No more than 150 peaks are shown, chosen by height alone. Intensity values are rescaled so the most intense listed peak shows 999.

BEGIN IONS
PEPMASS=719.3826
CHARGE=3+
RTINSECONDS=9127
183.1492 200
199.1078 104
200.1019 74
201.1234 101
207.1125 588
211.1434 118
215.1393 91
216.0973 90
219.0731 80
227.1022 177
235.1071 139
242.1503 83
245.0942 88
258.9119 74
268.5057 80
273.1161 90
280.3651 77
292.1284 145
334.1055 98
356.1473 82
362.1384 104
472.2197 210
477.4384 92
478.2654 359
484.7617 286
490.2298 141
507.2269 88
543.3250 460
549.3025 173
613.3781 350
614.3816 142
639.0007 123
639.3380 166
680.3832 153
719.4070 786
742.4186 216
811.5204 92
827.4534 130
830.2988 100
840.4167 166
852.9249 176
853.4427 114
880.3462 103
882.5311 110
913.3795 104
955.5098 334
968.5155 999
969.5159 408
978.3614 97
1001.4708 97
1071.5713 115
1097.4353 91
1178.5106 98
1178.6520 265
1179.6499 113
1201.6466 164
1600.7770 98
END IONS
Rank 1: AGIPLKDMEFVQFHPTGLR
Est. probability: 0.90
Formula: C99H154N26O26S; Precursor mass error: +0.5 ppm; Intensity explained: 21%; Backbone bonds with an ion: 7 of 18; Protein match: succinate dehydrogenase (CT2042, Q8KAV9); Neutral mass: 2155.126 Da; Stretches of unproven order: A1-I3, P4-L5, K6-E9, F10-V11, P15-R19
Assigned peaks: b3+ (242.1503) | y8++ (478.2654) | int MEFV (507.2269) | y5+ (543.3250) | y16+++ (639.0007) | y16+++ isotope (639.3380) | y6+ (680.3832) | y7+ (827.4534) | y14++ (852.9249) | b9+ (955.5098) | b11+ (1201.6466)
Probable second peptide in the scan: SFGEM(ox)FDFPLPEEPNVRK (3+, m/z 719.01): b2+ (235.1071) | b3+ (292.1284) | y5+ (613.3781) | y6+ (742.4186) | b7+ (830.2988) | y8+ (968.5155) | y10+ (1178.6520)

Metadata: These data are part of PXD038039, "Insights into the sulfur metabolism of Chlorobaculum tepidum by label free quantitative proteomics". Sample from Chlorobaculum tepidum TLS. Experimental condition: material: whole cell lysate; time: 40 hours post incubation. Enzyme: trypsin. Which fragmentation method? HCD.